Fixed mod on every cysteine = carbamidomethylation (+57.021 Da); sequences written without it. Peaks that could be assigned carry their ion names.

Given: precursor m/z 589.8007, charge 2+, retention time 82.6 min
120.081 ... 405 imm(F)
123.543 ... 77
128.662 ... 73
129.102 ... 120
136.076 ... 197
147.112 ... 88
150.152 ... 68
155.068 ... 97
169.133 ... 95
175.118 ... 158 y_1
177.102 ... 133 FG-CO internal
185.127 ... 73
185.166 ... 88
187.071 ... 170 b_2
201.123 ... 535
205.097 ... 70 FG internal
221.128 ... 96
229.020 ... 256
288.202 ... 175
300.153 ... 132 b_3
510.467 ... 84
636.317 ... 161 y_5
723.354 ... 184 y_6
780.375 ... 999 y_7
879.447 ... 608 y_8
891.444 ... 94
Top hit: EGIVGSWFGAR (almost certain, 99%)
Modifications: none
Molecular formula: C54H79N15O15
Calculated mass: 1177.5880 Da
Intensity explained: 58%
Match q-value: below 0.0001

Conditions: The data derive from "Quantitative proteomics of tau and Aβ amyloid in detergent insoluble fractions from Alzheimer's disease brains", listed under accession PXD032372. This sample is of Homo sapiens origin. Conditions of this sample: material: frontal cortex; clinical group: Alzheimer's disease. Enzymatic digestion was performed using trypsin. Peptides were fragmented with HCD and the spectra were recorded on Orbitrap Eclipse.